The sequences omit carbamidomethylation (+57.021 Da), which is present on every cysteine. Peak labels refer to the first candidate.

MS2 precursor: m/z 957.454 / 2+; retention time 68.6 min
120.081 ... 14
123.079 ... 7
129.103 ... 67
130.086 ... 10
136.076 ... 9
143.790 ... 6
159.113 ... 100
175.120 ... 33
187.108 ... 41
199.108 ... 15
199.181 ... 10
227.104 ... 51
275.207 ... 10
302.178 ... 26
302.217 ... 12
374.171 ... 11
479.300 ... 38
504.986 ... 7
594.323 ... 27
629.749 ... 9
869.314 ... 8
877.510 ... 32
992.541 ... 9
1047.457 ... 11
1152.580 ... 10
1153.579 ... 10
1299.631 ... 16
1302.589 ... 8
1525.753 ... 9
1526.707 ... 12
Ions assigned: y2 +KK (275.207), y4 +GF (479.300), y5 +D (594.323), y8 +GLI (877.510), y9 +D (992.541), y10 +C (1152.580), y11 +F (1299.631), y13 +PE (1525.753), b2 +SV (187.108), y1-18 (129.103), y1-17 (130.086), b12-18 (1302.589), a2 (159.113), internal PE-28 (199.108), internal PE (227.104), internal PEF (374.171), immonium F (120.081), y10 13C (1153.579)
ID: SVSDPEFCDGLIDGFKK, 99%
Molecular formula: C84H128N20O29S; Calculated mass: 1912.8877 Da; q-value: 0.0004; Protein's organism: Phaeodactylum tricornutum; Measured neutral mass: 1912.893 Da

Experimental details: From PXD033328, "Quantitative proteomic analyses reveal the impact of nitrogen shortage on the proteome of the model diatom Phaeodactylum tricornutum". The sample material stems from Phaeodactylum tricornutum. Recorded for this sample: strain: Pt1 CCMP2561; material: cells; time: 7 days. Protease: trypsin. Mass spectrometer: Q Exactive HF. Fragmentation method: HCD.